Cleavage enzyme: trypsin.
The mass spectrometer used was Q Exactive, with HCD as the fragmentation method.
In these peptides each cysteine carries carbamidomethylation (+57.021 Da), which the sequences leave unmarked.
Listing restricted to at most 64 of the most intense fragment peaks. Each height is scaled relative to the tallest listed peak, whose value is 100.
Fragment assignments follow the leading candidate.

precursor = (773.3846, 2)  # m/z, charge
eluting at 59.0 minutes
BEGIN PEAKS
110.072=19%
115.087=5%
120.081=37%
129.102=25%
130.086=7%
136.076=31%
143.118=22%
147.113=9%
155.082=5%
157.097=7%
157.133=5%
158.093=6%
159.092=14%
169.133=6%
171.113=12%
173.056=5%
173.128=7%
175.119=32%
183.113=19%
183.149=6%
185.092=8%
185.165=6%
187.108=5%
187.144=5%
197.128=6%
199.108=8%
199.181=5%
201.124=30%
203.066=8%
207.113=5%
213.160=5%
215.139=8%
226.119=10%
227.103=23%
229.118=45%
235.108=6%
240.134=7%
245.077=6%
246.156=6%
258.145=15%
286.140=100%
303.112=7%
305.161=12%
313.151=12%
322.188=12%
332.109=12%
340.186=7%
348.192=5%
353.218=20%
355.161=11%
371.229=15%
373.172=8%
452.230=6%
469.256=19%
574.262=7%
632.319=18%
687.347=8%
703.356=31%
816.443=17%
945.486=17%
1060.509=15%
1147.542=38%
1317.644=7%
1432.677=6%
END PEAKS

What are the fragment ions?
y1 +R at 175.119, y2 +F at 322.188, y3 +F at 469.256, y4 +Y at 632.319, y5 +A at 703.356, y6 +I at 816.443, y7 +E at 945.486, y8 +D at 1060.509, y9 +S at 1147.542, y11 +GL at 1317.644, y12 +D at 1432.677, b2 +ID at 229.118, b3 +G at 286.140, y1-NH3 at 158.093, y2-NH3 at 305.161, y3-NH3 at 452.230, a2 at 201.124, a3 at 258.145, GL-CO internal at 143.118, GL internal at 171.113, DG internal at 173.056, SD internal at 203.066, AY-CO internal at 207.113, AY internal at 235.108, DE internal at 245.077, SDE internal at 332.109, IAY internal at 348.192, DGLS internal at 373.172, imm(F) at 120.081, imm(Y) at 136.076

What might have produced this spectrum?
#1 IDGLSDEIAYFFR | very strong

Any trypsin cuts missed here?
Missed cleavages: none.

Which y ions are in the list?
y1, y2, y3, y4, y5, y6, y7, y8, y9, y11 and y12.

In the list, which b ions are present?
b2 and b3.